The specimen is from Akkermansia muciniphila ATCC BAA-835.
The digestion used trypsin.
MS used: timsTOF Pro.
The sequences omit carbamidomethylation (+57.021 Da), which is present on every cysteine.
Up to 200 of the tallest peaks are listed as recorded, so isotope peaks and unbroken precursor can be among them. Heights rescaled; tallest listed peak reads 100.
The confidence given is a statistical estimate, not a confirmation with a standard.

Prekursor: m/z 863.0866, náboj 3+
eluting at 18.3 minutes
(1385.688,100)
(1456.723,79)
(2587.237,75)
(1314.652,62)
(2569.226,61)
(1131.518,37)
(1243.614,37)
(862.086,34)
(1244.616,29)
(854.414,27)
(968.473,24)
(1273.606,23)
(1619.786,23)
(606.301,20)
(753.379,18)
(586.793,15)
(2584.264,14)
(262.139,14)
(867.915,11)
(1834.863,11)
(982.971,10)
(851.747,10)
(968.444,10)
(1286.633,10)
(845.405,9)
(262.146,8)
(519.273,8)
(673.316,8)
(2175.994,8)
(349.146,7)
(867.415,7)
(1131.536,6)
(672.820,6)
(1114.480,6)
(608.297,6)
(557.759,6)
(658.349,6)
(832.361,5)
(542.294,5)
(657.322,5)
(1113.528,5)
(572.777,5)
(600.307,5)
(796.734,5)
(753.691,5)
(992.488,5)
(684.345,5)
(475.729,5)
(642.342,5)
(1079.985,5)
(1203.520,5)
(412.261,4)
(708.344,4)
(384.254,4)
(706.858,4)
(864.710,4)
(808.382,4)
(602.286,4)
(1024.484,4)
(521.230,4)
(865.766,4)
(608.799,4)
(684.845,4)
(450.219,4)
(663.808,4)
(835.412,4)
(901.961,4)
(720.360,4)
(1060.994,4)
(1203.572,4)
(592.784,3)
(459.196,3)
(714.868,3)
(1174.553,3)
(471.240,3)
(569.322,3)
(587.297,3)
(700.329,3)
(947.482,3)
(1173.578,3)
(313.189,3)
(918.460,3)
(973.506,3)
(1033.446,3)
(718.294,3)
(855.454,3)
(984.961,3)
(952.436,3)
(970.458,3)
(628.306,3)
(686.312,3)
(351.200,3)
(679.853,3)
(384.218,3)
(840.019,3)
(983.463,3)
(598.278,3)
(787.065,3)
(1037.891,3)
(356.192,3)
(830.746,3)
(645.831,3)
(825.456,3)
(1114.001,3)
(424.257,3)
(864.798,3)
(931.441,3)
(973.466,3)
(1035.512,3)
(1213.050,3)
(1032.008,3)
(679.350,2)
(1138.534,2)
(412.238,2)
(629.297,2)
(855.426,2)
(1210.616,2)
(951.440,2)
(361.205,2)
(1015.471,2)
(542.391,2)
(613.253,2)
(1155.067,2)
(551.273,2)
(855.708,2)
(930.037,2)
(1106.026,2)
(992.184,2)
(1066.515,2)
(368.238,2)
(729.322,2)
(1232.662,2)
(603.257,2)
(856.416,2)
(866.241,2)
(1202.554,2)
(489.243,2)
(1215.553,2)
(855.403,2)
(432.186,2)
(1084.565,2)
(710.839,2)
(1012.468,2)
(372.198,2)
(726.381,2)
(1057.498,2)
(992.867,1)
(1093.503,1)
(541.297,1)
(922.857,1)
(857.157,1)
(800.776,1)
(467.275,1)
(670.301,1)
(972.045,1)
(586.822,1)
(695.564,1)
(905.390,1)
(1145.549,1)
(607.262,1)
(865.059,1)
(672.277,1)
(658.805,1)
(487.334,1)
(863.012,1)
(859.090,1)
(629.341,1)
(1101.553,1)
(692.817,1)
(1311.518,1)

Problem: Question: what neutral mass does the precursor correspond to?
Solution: 2586.238 Da. Working: subtract the proton mass 1.00728 from the m/z, then multiply by 3.

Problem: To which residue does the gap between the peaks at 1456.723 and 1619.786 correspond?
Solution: Taking the difference yields 163.063, in agreement with tyrosine (Y), residue mass 163.063.

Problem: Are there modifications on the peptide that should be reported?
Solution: The answer is no.

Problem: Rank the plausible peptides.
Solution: {"VAAAVETSDKEAAAAAYNTFSSAVDK": "99%"}

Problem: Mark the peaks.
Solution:
mz,ion
262.139,y2
313.189,b4
361.205,y3
412.261,b5
475.729,y9-H2O++
519.273,y5
541.297,b6
551.273,b11++
557.759,y10-NH3++
586.793,b12++
587.297,b12++ isotope
592.784,y11-H2O++
606.301,y6
628.306,y12-H2O++
642.342,b7
663.808,y13-H2O++
672.820,y13++
673.316,y13++ isotope
684.345,b15-H2O++
684.845,b15-H2O++ isotope
708.344,y14++
720.360,b16-NH3++
753.379,y7
808.382,y16++
854.414,y8
867.415,b18++
867.915,b18++ isotope
951.440,y9-NH3
968.473,y9
973.466,y19++
982.971,b20-NH3++
1015.471,y20-NH3++
1079.985,y21-NH3++
1101.553,b11
1113.528,y10-H2O
1131.536,y10
1155.067,b24-NH3++
1173.578,y23++
1202.554,y11
1243.614,b13
1244.616,b13 isotope
1273.606,y12
1314.652,b14
1385.688,b15
1456.723,b16
1619.786,b17
1834.863,b19
2175.994,y21
2587.237,p

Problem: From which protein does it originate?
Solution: Small ribosomal subunit protein bS20 (rpsT, B2UM23), residues 35 to 60.

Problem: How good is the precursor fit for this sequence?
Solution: Expected m/z 863.0889; deviation -2.7 ppm.

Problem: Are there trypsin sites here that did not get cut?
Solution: 1; cleavage was missed after K10.